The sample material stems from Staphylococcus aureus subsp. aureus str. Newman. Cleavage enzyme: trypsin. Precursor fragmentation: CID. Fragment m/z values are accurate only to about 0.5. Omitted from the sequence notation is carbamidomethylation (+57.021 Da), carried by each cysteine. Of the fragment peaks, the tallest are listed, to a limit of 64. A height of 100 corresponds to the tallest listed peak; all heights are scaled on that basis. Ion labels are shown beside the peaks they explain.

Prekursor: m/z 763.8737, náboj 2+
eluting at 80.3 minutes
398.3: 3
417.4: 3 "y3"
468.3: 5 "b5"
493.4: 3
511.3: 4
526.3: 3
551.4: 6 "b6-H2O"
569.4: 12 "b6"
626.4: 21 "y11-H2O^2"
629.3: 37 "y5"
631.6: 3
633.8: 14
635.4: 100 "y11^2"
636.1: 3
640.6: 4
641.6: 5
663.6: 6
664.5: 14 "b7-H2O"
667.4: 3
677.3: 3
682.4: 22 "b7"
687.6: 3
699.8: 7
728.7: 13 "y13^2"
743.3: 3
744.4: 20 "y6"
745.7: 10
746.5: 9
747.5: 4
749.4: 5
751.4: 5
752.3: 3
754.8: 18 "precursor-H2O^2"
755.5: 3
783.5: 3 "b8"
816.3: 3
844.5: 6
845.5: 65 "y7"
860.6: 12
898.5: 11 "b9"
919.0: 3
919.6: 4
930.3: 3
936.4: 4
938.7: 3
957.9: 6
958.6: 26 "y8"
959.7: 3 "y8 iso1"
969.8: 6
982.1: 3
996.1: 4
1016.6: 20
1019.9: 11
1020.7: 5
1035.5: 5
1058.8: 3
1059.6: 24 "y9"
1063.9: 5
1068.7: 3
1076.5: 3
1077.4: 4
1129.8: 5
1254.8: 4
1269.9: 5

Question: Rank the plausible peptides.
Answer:
  AGEPLTITDPDMTR(+10) (99%)

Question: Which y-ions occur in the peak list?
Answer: y3, y5, y6, y7, y8, y9, y11 and y13.

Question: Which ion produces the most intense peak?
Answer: m/z 635.4, ion y11^2, the last 11 residues (PLTITDPDMTR), charge 2+.

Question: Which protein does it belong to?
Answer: UDP-glucose 4-epimerase (capE, A0A0H3K6B9), residues 184 to 197.